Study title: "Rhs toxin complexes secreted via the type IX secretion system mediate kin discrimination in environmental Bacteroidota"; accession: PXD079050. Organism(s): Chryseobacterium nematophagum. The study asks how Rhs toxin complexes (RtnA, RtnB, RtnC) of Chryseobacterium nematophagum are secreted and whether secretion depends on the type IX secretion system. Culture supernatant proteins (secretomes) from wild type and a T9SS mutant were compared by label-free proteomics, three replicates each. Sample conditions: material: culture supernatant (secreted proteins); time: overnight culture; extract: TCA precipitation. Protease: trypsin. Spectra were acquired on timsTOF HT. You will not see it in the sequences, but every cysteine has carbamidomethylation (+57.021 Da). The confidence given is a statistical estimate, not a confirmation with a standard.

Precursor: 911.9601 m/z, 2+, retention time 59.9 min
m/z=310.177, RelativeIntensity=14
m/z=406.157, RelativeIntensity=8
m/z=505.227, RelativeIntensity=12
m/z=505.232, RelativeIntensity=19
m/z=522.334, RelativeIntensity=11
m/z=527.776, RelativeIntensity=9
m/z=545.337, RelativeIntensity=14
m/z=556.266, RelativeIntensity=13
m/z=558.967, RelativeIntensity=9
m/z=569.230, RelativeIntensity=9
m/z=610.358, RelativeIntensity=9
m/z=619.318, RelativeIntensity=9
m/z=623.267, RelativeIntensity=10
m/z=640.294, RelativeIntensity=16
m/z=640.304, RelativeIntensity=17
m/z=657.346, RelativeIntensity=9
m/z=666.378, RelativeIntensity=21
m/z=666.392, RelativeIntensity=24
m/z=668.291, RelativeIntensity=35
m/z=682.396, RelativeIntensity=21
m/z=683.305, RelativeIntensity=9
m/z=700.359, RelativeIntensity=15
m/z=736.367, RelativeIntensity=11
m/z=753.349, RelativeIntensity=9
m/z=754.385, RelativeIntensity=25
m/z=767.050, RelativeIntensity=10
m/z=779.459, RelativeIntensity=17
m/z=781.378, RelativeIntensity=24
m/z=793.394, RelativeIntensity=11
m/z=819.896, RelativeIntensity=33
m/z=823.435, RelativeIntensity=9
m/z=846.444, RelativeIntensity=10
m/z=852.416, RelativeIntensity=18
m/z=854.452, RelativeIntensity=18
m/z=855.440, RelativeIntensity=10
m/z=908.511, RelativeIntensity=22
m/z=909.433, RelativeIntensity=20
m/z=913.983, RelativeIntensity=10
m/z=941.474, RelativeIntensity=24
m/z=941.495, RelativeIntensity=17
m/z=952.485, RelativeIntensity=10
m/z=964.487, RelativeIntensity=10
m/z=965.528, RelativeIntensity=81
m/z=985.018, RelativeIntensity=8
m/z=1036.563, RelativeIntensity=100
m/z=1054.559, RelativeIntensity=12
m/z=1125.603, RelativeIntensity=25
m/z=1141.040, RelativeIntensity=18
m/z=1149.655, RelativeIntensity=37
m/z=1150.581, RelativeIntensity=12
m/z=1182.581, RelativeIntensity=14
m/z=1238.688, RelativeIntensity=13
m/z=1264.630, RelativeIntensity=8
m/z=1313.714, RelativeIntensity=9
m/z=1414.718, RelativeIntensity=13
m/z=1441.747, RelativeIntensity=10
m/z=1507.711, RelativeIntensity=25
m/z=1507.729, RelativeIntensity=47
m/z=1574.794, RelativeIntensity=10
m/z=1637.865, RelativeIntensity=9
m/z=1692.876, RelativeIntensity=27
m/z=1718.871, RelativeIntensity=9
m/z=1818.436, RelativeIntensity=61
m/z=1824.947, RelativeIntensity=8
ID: LAMPEVTEEMFLDGLK - fairly high
Mods: none
Chemical formula: C81H131N17O26S2
Calculated mass: 1821.8893 Da
Share of listed intensity explained: 13%
Bonds covered: 6 of 15
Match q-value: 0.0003
Measured neutral mass: 1821.906 Da
Order not shown by the fragments: L1-A2, P4-V6, T7-E8, M10-F11, L12-K16
Labelled peaks: 545.337 [y5]; 823.435 [y7]; 952.485 [y8]; 1182.581 [y10]; 1507.729 [y13]; 754.385 [y13(2+)]; 819.896 [y14(2+)]; 1264.630 [y11-17]